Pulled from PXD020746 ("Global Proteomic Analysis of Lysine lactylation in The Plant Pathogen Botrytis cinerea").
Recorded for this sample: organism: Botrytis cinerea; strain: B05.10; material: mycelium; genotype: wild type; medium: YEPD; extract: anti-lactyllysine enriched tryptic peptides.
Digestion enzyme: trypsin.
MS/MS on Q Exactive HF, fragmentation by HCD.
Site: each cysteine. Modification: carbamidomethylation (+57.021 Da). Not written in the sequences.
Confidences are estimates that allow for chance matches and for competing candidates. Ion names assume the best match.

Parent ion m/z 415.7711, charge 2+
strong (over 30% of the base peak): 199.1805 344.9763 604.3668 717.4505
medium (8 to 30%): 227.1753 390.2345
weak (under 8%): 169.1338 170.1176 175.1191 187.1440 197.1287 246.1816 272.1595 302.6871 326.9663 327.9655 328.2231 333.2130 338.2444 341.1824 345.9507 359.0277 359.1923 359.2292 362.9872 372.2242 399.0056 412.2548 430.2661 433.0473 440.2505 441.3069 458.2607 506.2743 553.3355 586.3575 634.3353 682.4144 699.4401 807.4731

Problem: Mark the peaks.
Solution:
199.1805 → a2
227.1753 → b2
246.1816 → y2
272.1595 → internal-K(+86.04)G
302.6871 → y5^2
328.2231 → internal-LK(+86.04)
333.2130 → y3
341.1824 → internal-K(+86.04)GS-H2O
359.1923 → internal-K(+86.04)GS
359.2292 → y6^2
372.2242 → y4-H2O
390.2345 → y4
441.3069 → b3
458.2607 → internal-K(+86.04)GSV
586.3575 → y5-H2O
604.3668 → y5
699.4401 → y6-H2O
717.4505 → y6

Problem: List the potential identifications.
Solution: ILK(+86.04)GSVK
Posterior probability: 90%
Close rivals: none